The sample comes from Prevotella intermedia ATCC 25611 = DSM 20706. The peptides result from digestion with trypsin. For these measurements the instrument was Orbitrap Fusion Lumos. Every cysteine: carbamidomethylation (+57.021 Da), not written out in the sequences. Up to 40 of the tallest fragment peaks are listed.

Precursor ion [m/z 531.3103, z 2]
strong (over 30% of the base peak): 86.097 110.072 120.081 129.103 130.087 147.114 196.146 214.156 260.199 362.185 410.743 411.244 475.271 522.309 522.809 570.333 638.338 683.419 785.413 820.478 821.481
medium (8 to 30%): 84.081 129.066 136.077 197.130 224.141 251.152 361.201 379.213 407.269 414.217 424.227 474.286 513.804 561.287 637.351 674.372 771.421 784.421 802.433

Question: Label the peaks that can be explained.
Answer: 84.081 [imm(K-NH3)], 86.097 [imm(L/I)], 110.072 [imm(H)], 120.081 [imm(F)], 129.103 [y1-H2O], 130.087 [y1-NH3], 136.077 [imm(Y)], 147.114 [y1], 214.156 [a2], 224.141 [b2-H2O], 251.152 [int IH], 260.199 [y2], 361.201 [b3-H2O], 362.185 [b3-NH3], 379.213 [b3], 407.269 [y3], 410.743 [y6++], 414.217 [int HLY], 424.227 [int LYF], 474.286 [b4-H2O], 475.271 [b4-NH3], 522.309 [prec-H2O++], 561.287 [int HLYF], 570.333 [y4], 637.351 [b5-H2O], 638.338 [b5-NH3], 683.419 [y5], 784.421 [b6-H2O], 802.433 [b6], 820.478 [y6], 821.481 [y6 isotope]

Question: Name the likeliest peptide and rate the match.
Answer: QIHLYFLK (prob. 99%)

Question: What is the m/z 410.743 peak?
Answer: Assignment for m/z 410.743: y6++, i.e. the last 6 residues (HLYFLK), charge 2+.